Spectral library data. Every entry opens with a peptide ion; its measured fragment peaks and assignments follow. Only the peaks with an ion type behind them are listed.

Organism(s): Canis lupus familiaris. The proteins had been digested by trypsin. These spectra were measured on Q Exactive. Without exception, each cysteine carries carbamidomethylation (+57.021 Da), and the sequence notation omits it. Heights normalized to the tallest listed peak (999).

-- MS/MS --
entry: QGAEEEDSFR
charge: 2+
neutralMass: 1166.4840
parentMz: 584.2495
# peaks
120.08: 84 <F immonium>
168.08: 116 <b2-H2O>
175.12: 154 <y1>
186.09: 99 <b2>
201.09: 106 <internal-AE>
240.10: 151 <b3-NH3>
322.19: 76 <y2>
409.22: 415 <y3>
524.25: 293 <y4>
575.24: 999 <precursor-H2O(2+)>
653.29: 361 <y5>
764.32: 125 <y6-H2O>
782.33: 433 <y6>
893.36: 102 <y7-H2O>
911.38: 99 <y7>
982.41: 319 <y8>
1039.44: 106 <y9>
Assignment confidence: 0.99

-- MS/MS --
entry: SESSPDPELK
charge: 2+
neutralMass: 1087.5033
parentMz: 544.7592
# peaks
129.10: 291 <y1-H2O>
130.09: 263 <y1-NH3>
147.11: 348 <y1>
189.09: 892 <a2>
217.08: 884 <b2>
227.10: 84 <internal-PE>
260.20: 288 <y2>
286.10: 144 <b3-H2O>
349.69: 132 <y6(2+)>
486.29: 999 <y4>
698.37: 574 <y6>
785.40: 267 <y7>
872.43: 645 <y8>
Assignment confidence: 0.99

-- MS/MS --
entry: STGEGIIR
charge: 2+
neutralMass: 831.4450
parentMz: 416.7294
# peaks
141.07: 21 <internal-TG-H2O>
159.08: 84 <internal-TG>
161.09: 331 <a2>
171.08: 101 <b2-H2O>
175.12: 176 <y1>
187.07: 53 <internal-GE>
189.09: 223 <b2>
228.10: 67 <b3-H2O>
271.18: 45 <y2-NH3>
288.20: 101 <y2>
407.72: 53 <precursor-H2O(2+)>
458.31: 430 <y4>
569.34: 27 <y5-H2O>
587.35: 122 <y5>
627.35: 27 <y6-NH3>
644.37: 999 <y6>
745.42: 26 <y7>
Assignment confidence: 0.99

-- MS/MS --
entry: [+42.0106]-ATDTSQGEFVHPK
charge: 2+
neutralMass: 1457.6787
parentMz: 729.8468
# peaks
110.07: 59 <H immonium>
114.05: 68 <b1>
129.10: 82 <y1-H2O>
147.11: 85 <y1>
171.08: 166 <internal-TS-H2O>
189.09: 172 <internal-TS>
197.09: 258 <b2-H2O>
199.07: 161 <internal-TD-H2O>
215.10: 246 <b2>
217.08: 650 <internal-TD>
226.15: 172 <y2-H2O>
235.12: 264 <internal-HP>
244.17: 999 <y2>
300.12: 81 <internal-TDT-H2O>
312.12: 501 <b3-H2O>
318.13: 229 <internal-TDT>
330.13: 276 <b3>
363.21: 91 <y3-H2O>
381.23: 499 <y3>
384.20: 58 <internal-FVH>
413.17: 265 <b4-H2O>
431.18: 284 <b4>
500.20: 250 <b5-H2O>
565.29: 68 <y10(2+)>
627.36: 227 <y5>
703.30: 64 <b7>
813.43: 830 <y7>
924.46: 292 <y8-NH3>
941.49: 192 <y8>
1028.52: 759 <y9>
1129.56: 217 <y10>
1215.53: 65 <b11>
1244.60: 63 <y11>
Assignment confidence: 0.99